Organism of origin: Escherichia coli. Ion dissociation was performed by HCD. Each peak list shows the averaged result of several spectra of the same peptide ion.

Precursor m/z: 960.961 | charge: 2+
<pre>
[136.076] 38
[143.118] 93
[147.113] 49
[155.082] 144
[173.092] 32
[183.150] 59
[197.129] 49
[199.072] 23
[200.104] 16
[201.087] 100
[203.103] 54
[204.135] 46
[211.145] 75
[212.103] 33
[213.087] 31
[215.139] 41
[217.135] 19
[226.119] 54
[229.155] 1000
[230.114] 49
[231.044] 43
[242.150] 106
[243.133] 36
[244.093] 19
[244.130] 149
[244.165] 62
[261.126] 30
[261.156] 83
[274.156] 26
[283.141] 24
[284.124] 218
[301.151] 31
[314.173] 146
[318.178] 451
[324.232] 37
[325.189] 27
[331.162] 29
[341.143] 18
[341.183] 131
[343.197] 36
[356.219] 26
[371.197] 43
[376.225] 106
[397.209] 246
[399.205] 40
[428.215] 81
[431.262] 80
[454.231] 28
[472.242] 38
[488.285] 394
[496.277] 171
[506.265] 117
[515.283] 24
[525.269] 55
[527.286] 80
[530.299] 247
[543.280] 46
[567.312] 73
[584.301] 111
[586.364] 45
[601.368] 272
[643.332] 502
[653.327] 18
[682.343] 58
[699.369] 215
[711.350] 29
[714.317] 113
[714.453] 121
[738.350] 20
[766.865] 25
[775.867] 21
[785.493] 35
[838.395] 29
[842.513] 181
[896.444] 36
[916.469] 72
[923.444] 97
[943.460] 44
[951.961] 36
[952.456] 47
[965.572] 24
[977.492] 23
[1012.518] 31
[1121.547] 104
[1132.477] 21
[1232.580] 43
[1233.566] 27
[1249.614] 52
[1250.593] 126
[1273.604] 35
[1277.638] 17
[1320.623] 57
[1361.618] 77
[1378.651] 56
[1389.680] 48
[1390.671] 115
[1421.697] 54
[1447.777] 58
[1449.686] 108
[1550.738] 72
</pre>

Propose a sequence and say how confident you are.
GIAETAQC[Glutathione]GAILGIGGGK (confidence 99%)

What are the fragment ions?
a2: 143.118
y1: 147.113
y2: 204.135
b3: 242.150
y3-NH3: 244.130
y3: 261.156
y4-NH3: 301.151
internal IAE: 314.173
y4: 318.178
a4: 343.197
b4: 371.197
y5: 431.262
b5-H2O: 454.231
b5: 472.242
y6: 488.285
a6: 515.283
b6-H2O: 525.269
b6: 543.280
y7: 601.368
b7-H2O: 653.327
y8: 714.453
y14-H2O(2+): 766.865
y14(2+): 775.867
y9: 785.493
y10: 842.513
y17-H2O(2+): 923.444
parent-H2O(2+): 951.961
parent-NH3(2+): 952.456
y11-NH3: 1233.566
y11: 1250.593
y12-NH3: 1361.618
y12: 1378.651
y13: 1449.686
y14: 1550.738

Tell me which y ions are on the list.
y1, y2, y3, y4, y5, y6, y7, y8, y9, y10, y11, y12, y13 and y14.